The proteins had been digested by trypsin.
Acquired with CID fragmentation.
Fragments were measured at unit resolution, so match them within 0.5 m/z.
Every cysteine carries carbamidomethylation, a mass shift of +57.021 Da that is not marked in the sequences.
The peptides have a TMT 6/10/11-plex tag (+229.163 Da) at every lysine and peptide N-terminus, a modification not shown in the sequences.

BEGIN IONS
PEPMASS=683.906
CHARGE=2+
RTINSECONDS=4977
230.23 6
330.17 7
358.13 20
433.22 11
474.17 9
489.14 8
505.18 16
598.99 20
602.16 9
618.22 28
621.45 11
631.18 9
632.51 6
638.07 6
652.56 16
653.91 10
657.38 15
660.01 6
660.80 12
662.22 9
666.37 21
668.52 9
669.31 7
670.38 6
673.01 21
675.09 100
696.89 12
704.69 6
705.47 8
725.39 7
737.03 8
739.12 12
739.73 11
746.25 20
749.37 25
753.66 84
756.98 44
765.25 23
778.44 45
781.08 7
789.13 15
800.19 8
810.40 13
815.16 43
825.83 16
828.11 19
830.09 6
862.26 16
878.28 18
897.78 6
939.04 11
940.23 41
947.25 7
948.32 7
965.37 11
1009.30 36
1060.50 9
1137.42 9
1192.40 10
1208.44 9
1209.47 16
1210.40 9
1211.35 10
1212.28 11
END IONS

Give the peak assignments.
| m/z | ion |
|---|---|
| 489.14 | y4 |
| 602.16 | y5 +L |
| 749.37 | y6 +F |
| 862.26 | y7 +L |
| 1009.30 | y8 +F |
| 358.13 | b1 +Q |
| 505.18 | b2 +F |
| 618.22 | b3 +L |
| 765.25 | b4 +F |
| 878.28 | b5 +L |
| 965.37 | b6 +S |
| 1192.40 | b8 +IN |
| 947.25 | b6-H2O |
| 1060.50 | b7-H2O |
| 330.17 | a1 |
| 675.09 | prec-H2O++ |

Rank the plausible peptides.
QFLFLSINR
Estimated confidence: 99%
Also possible: -

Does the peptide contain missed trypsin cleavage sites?
Zero.